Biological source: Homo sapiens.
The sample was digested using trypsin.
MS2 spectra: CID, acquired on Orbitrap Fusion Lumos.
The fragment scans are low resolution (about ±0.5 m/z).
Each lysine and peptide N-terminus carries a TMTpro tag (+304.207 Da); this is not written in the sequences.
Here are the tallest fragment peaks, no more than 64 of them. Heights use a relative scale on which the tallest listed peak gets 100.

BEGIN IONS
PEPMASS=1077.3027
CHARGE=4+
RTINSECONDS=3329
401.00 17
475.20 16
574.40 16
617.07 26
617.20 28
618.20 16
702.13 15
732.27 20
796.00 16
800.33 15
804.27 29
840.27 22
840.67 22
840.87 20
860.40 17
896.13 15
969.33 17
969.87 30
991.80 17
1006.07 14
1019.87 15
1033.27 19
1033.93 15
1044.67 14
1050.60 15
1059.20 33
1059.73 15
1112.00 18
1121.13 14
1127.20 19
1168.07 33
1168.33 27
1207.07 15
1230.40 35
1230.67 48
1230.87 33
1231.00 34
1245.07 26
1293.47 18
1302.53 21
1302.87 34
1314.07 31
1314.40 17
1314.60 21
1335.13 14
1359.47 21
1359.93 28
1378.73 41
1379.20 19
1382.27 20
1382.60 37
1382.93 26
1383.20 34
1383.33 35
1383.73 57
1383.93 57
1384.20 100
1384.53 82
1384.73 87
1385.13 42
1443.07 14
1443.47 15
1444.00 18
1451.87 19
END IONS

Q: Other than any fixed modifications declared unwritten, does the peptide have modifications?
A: No, there is none to report.

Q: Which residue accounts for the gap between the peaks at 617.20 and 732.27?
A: That is a gap of 115.07, so it matches aspartate (D) (residue mass 115.03).

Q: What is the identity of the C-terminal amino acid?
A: R (arginine).

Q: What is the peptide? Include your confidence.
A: AVVTEPAKGEEAFQMSEVDEESGLKDSEPER
Estimated probability: 0.99

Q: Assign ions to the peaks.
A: 401.00 (y3) | 475.20 (b2) | 574.40 (b3) | 617.20 (y5) | 732.27 (y6) | 796.00 (b10^2) | 840.67 (y12^2) | 860.40 (b11^2) | 896.13 (b12^2) | 969.87 (b13^2) | 1121.13 (y17^2) | 1207.07 (b17^2) | 1230.67 (b26^3) | 1245.07 (y28^3) | 1302.87 (b28^3) | 1314.07 (b19^2) | 1378.73 (b20^2) | 1443.47 (b21^2) | 1451.87 (y23^2)

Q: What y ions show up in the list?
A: y3, y5, y6, y12, y17, y23 and y28.

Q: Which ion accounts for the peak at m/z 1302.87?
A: Identity of m/z 1302.87: b28^3 - the first 28 residues (AVVTEPAKGEEAFQMSEVDEESGLKDSE), charge 3+.